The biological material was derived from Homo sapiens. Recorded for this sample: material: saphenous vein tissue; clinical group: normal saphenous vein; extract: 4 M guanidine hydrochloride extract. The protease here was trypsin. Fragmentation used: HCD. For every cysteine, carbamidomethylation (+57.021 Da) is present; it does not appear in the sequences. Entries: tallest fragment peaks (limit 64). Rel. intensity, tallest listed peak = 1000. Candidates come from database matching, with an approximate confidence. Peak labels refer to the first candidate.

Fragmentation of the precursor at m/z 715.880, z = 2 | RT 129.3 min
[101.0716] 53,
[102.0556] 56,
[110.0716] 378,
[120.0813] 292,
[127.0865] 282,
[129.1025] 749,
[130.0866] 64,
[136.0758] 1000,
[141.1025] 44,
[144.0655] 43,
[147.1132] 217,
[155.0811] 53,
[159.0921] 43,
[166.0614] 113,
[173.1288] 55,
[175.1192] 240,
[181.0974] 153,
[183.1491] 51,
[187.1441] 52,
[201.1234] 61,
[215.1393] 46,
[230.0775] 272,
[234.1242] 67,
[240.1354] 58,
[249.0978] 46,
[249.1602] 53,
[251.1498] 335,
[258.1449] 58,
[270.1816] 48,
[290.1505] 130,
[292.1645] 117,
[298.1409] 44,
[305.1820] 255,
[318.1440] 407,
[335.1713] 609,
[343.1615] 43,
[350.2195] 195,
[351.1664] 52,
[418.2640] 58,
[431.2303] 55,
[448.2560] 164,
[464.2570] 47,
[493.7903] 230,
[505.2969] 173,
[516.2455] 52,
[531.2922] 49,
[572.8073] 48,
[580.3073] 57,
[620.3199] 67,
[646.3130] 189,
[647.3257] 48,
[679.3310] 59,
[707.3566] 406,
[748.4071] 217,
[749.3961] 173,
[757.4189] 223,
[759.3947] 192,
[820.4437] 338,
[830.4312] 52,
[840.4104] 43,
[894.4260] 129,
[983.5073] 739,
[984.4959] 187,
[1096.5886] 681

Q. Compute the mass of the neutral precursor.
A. 1429.745 Da, which is the difference m/z − 1.00728 multiplied by 2.

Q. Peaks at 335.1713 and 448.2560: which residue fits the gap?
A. The difference is 113.0847, which corresponds to leucine or isoleucine (L/I), residue mass 113.0841.

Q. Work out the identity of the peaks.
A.
m/z 147.1132: y1 +K
m/z 305.1820: y3 +TG
m/z 418.2640: y4 +L
m/z 505.2969: y5 +S
m/z 620.3199: y6 +D
m/z 707.3566: y7 +S
m/z 820.4437: y8 +L
m/z 983.5073: y9 +Y
m/z 1096.5886: y10 +I
m/z 335.1713: b2 +[Carbamyl]-YK
m/z 448.2560: b3 +I
m/z 129.1025: y1-H2O
m/z 130.0866: y1-NH3
m/z 318.1440: b2-NH3
m/z 431.2303: b3-NH3
m/z 173.1288: int LS-CO
m/z 187.1441: int LT-CO
m/z 201.1234: int LS
m/z 215.1393: int LT
m/z 136.0758: imm Y

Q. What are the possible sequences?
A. {"[Carbamyl]-YKIYLSDSLTGK": "98%"}

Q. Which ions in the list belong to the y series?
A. y1, y3, y4, y5, y6, y7, y8, y9 and y10.

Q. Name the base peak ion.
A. You are looking at imm Y at m/z 136.0758, which corresponds to the immonium ion of tyrosine.

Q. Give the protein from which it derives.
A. Target of Nesh-SH3 (ABI3BP, Q7Z7G0), residues 980 to 991.

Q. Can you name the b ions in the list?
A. b2 and b3.